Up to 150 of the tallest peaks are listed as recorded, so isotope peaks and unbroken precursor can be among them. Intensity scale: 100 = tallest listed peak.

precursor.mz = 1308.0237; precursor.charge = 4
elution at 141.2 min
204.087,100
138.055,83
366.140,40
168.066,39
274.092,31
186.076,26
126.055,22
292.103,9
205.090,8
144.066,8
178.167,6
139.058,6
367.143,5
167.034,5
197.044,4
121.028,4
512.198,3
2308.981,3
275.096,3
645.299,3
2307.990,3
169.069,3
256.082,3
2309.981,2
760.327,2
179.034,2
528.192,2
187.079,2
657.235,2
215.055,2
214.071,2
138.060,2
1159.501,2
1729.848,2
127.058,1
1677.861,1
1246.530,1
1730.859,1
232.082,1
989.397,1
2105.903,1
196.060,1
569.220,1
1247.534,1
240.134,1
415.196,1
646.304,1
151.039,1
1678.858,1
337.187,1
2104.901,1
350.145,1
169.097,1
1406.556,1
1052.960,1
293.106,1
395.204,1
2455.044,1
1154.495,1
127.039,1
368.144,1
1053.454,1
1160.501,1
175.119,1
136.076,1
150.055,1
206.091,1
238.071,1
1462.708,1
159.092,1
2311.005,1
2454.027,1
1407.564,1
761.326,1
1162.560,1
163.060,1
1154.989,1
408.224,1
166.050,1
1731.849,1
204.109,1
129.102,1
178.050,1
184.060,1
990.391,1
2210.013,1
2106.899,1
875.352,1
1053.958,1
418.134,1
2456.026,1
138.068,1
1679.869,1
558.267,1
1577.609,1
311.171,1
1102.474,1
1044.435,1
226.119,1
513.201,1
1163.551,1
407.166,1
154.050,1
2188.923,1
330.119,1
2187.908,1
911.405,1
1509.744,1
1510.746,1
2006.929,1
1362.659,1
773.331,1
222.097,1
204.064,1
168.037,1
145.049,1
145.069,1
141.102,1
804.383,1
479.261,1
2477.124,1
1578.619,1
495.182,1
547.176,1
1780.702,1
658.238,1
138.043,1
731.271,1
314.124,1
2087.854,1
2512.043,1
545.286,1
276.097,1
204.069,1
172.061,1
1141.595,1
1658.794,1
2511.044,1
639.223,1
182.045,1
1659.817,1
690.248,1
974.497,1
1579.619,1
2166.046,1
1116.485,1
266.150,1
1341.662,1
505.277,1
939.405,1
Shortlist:
1) LDWLGNC(+57.02)SGLNDDSYGYR with an N-glycan of about 3123 Da, composition not settled, taking the precursor as the M+1 isotope peak: high, 90%
Ions assigned:
ox HexNAc fragment: 138.055
ox HexNAc fragment iso1: 139.058
ox HexNAc fragment: 144.066
ox HexNAc fragment iso1: 145.069
ox HexNAc-2H2O: 168.066
ox HexNAc-2H2O iso1: 169.069
ox HexNAc-H2O: 186.076
ox HexNAc-H2O iso1: 187.079
ox HexNAc: 204.087
ox HexNAc iso1: 205.090
ox HexNAc iso2: 206.091
ox NeuAc-H2O: 274.092
ox NeuAc-H2O iso1: 275.096
ox NeuAc-H2O iso2: 276.097
ox NeuAc: 292.103
ox NeuAc iso1: 293.106
ox HexHexNAc: 366.140
ox HexHexNAc iso1: 367.143
ox HexHexNAc iso2: 368.144
b3: 415.196
ox HexHexNAcFuc: 512.198
ox HexHexNAcFuc iso1: 513.201
ox Hex2HexNAc: 528.192
y5: 645.299
y5 iso1: 646.304
ox HexHexNAcNeuAc: 657.235
ox HexHexNAcNeuAc iso1: 658.238
y6: 760.327
y6 iso1: 761.326
y8: 989.397
y10: 1159.501
y10 iso1: 1160.501
y11: 1246.530
y11 iso1: 1247.534
Y0: 2104.901
Y0 iso1: 2105.903
Y0 iso2: 2106.899
Y1: 2307.990
Y1 iso1: 2308.981
Y1 iso2: 2309.981

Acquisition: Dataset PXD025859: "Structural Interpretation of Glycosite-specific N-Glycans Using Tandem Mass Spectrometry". Experimental condition: organism: Mus musculus; material: brain; treatment: untreated; extract: C18 desalting, MAX then HILIC glycopeptide enrichment. Digestion enzyme: trypsin. The peptide ions were fragmented by HCD; the mass spectrometer was Orbitrap Fusion Lumos.